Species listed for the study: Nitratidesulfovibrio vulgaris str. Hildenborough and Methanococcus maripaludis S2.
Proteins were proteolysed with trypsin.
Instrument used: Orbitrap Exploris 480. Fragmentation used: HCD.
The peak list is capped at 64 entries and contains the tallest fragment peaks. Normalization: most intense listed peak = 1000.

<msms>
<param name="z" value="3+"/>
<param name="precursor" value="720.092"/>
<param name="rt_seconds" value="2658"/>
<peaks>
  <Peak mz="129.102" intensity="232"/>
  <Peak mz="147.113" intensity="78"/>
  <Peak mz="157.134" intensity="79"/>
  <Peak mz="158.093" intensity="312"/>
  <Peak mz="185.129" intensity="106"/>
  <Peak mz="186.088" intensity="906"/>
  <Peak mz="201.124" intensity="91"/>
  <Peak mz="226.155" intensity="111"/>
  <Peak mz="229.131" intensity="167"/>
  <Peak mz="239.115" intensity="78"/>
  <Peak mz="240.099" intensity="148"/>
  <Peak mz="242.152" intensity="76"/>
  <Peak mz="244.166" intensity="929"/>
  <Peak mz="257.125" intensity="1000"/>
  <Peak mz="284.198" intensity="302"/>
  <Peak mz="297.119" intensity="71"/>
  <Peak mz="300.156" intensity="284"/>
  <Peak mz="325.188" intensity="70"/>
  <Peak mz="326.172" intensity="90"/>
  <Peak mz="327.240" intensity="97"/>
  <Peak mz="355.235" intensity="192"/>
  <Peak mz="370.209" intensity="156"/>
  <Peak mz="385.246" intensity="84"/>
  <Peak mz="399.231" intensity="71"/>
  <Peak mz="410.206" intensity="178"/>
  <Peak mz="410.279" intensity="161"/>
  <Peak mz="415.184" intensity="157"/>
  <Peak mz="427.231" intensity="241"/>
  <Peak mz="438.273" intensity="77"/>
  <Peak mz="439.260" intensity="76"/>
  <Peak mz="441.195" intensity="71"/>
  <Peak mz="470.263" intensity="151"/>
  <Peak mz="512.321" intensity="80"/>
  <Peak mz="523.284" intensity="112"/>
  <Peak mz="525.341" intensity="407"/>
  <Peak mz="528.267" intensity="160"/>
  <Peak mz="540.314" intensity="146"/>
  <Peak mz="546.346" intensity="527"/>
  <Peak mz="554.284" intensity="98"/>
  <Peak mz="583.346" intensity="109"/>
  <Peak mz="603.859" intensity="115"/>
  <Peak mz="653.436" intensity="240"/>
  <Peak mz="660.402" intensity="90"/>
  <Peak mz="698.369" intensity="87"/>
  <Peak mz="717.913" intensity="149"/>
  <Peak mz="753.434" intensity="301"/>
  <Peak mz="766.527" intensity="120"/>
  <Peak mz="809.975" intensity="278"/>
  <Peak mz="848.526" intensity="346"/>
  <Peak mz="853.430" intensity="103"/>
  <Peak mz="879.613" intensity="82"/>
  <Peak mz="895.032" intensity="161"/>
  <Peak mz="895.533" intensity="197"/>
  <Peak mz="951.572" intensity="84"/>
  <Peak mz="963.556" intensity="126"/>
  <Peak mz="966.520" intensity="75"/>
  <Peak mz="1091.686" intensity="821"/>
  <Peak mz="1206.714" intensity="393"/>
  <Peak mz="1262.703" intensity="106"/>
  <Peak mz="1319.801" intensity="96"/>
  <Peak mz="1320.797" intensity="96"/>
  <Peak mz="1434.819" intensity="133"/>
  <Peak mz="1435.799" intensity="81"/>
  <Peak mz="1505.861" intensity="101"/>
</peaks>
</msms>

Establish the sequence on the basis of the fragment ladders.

The precursor, m/z 720.092 with charge state 3+, has neutral mass 2157.254 Da.

y series, read from the C-terminus, beginning at water plus a proton (19.018):
y1 147.113: +128.095 = K
y2 244.166: +97.053 = P
y? 525.341: +281.175 = an unresolved gap
y? 653.436: +128.095 = K
y? 766.527: +113.091 = L/I
y? 879.613: +113.086 = L/I
y? 1091.686: +212.073 = tentatively D + P, order unknown
y? 1206.714: +115.028 = D
y? 1319.801: +113.087 = L/I
y? 1434.819: +115.018 = D
y? 1505.861: +71.042 = A
Intact peptide (MH+) less the final y ion: 652.40 = an unresolved gap

b series (read from the N-terminus; start 1.007, a proton):
b2 186.088: +185.081 = tentatively A + N, or G + Q, order unknown
b3 257.125: +71.037 = A
b4 370.209: +113.084 = L/I
b5 427.231: +57.022 = G
b6 540.314: +113.083 = L/I

From b 540.314, y 1505.861 and the neutral mass: 113.09 = L/I

The steps fix <185.081>ALGLLADLD<212.073>LLK<281.175>PK, where a mass stands for residues that they leave open. Leu and Ile weigh the same, so both are written L.

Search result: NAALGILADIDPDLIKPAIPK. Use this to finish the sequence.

185.081: NA, 185.080 by calculation
212.073: PD, 212.080 by calculation
281.175: PAI, 281.174 by calculation
The whole peptide comes to 2157.241 Da, against 2157.254 measured.

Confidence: near certain, 99%
Fragment matches: {"y1": 147.113, "y2": 244.166, "y5": 525.341, "y6": 653.436, "y7": 766.527, "y8": 879.613, "y10": 1091.686, "y10(2+)": 546.346, "y11": 1206.714, "y11(2+)": 603.859, "y12": 1319.801, "y12(2+)": 660.402, "y13": 1434.819, "y13(2+)": 717.913, "y14": 1505.861, "y14(2+)": 753.434, "y15(2+)": 809.975, "y17(2+)": 895.032, "y18(2+)": 951.572, "b2": 186.088, "b3": 257.125, "b4": 370.209, "b5": 427.231, "b6": 540.314, "y1-H2O": 129.102, "y2-H2O": 226.155, "y4-H2O": 410.279, "b3-H2O": 239.115, "b3-NH3": 240.099, "b5-NH3": 410.206, "b6-NH3": 523.284, "a2": 158.093, "a3": 229.131, "a6": 512.321, "int(AL-CO)": 157.134, "int(AL)": 185.129, "int(ALG)": 242.152, "int(LGI)": 284.198, "int(LAD)": 300.156, "int(IDP)": 326.172, "int(ALGI)": 355.235, "int(ADID)": 415.184, "y17(2+) M+1": 895.533, "y12 M+1": 1320.797}